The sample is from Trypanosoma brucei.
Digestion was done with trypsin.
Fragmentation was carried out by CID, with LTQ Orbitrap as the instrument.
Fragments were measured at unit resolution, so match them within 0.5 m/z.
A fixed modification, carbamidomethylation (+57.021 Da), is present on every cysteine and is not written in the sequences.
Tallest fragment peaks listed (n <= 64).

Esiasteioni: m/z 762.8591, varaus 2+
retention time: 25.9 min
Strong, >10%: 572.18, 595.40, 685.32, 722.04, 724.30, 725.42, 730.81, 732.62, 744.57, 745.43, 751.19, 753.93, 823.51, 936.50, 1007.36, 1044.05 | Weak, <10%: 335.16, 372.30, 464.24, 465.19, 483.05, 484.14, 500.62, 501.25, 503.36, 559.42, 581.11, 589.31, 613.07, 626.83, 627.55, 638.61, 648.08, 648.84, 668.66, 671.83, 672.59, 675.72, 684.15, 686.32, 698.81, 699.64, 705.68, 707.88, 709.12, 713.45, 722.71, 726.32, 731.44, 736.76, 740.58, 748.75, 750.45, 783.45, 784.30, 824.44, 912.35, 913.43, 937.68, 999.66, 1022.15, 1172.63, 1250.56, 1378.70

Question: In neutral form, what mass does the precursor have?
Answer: Evaluating 2 × (m/z − 1.00728) gives 1523.704 Da.

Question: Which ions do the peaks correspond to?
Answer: 335.16 -> y_3 +STK; 464.24 -> y_4 +E; 595.40 -> y_5 +M; 724.30 -> y_6 +E; 823.51 -> y_7 +V; 936.50 -> y_8 +L; 1007.36 -> y_9 +A; 698.81 -> y_12++ +M(+15.99)NQ; 589.31 -> b_5; 372.30 -> b_3-H2O; 501.25 -> b_4-NH3; 572.18 -> b_5-NH3; 685.32 -> b_6-NH3; 783.45 -> b_7-H2O; 784.30 -> b_7-NH3; 912.35 -> b_8-H2O; 1172.63 -> b_10-H2O; 753.93 -> p-H2O++; 465.19 -> y_4 iso1; 686.32 -> b_6-NH3 iso1; 725.42 -> y_6 iso1; 824.44 -> y_7 iso1; 937.68 -> y_8 iso1

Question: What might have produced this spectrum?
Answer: QM(+15.99)NQALVEMESTK
Certainty: 99%